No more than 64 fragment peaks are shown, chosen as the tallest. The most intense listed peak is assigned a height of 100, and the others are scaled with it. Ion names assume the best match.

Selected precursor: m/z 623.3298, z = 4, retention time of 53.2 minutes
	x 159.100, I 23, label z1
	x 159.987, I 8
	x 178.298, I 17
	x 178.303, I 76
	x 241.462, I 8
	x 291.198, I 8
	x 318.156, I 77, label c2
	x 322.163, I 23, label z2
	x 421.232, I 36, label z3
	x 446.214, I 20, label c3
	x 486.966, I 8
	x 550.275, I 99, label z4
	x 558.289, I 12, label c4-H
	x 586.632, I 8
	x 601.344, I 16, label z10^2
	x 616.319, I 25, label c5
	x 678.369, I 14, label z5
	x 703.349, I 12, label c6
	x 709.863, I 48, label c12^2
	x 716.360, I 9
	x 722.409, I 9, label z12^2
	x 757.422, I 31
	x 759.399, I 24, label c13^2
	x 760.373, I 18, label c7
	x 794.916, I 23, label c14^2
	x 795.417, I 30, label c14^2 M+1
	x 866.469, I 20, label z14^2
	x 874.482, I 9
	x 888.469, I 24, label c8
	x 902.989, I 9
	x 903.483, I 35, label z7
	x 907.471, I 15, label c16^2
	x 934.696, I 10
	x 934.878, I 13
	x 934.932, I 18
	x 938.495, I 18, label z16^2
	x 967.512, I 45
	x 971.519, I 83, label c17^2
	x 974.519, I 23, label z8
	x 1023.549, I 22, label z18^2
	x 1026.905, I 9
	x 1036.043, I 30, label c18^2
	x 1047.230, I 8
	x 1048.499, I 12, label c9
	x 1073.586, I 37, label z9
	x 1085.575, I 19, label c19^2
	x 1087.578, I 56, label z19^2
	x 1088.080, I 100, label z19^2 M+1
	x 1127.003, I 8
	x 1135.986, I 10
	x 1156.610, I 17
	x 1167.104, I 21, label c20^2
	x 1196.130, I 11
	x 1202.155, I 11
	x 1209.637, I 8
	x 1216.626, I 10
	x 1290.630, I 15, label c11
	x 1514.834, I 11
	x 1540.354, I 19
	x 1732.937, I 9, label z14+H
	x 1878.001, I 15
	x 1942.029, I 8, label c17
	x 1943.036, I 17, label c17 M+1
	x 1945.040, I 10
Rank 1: YHQIGSGKC[Carbamidomethyl]EIKVAQPKEVYR
Match probability: 0.99
Chemical formula: C110H176N32O32S; Error: +2.1 ppm; Bonds covered: 16 of 20; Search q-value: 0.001; Protein match: Heterogeneous nuclear ribonucleoprotein D-like (HNRNPDL, O14979); Residues: 295-315; Species: Homo sapiens; Observed mass: 2489.290 Da; Stretches of unproven order: Y1-H2, I4-G5, E10-I11, Q15-P16

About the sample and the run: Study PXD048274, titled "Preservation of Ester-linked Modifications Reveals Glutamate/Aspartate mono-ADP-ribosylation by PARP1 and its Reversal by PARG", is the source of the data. The sample under study is from Homo sapiens. Experimental condition: strain: U2OS; material: cells; genotype: HPF1 knockout; treatment: hydrogen peroxide; dose: 2 mM; time: 10 min; extract: whole cell lysate, mono-ADP-ribose peptide enrichment. Protease: trypsin. For these measurements the instrument was Orbitrap Fusion Lumos and fragmentation was done by ETD.